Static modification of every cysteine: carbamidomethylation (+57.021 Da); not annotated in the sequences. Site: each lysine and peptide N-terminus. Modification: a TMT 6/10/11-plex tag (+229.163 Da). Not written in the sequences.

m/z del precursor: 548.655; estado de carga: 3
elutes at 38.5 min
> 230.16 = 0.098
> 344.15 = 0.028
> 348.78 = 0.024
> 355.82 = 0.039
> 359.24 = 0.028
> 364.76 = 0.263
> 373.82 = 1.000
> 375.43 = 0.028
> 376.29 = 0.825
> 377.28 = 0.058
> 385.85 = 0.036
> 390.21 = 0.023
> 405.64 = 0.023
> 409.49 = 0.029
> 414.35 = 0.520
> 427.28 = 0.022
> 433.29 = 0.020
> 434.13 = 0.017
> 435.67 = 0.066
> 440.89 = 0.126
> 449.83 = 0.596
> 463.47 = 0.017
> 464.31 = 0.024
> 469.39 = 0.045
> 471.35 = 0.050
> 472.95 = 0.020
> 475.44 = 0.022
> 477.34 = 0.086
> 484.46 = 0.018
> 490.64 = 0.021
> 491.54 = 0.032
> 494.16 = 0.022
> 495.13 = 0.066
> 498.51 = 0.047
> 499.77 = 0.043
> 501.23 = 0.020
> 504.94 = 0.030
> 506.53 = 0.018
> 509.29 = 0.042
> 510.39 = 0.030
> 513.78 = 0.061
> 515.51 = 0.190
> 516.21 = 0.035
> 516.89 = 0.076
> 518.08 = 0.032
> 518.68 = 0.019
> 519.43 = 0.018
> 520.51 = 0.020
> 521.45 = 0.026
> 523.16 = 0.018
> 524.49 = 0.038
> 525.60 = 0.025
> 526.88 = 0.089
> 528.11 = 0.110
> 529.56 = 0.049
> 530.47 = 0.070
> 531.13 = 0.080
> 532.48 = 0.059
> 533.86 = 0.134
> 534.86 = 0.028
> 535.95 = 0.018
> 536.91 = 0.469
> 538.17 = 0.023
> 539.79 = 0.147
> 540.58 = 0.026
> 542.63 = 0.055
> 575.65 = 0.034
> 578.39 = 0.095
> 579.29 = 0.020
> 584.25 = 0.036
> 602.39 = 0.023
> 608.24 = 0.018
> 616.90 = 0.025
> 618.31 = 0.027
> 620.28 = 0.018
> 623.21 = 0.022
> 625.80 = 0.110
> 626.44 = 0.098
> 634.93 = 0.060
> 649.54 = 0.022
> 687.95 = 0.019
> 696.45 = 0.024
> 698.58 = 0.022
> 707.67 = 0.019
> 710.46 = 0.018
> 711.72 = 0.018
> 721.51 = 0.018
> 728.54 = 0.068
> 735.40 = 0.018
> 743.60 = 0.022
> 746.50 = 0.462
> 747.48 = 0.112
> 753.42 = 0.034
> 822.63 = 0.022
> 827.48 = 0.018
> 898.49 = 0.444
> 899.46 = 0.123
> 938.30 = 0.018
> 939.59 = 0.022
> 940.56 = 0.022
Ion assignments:
376.29	y1 +K
477.34	y2 +T
578.39	y3 +T
746.50	y5 +PA
373.82	y5++
827.48	b6
414.35	b6++
898.49	b7 +A
449.83	b7++
533.86	b9++ +PA
753.42	b5-NH3
440.89	b7-H2O++
625.80	b11-H2O++
377.28	y1 M+1
579.29	y3 M+1
747.48	y5 M+1
899.46	b7 M+1
Putative peptide: AVQQNGAPATTK, confident, 99%
Mods: only the fixed ones
Calculated monoisotopic mass: 1642.9408 Da
Cleavages seen: 5 of 11
Neutral mass: 1642.943 Da

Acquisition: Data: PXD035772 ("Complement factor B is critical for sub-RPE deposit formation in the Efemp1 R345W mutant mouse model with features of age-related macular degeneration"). The material is from Mus musculus. Digested with trypsin. Which instrument and fragmentation? Orbitrap Fusion Lumos and CID. Fragment tolerance: 0.5 m/z.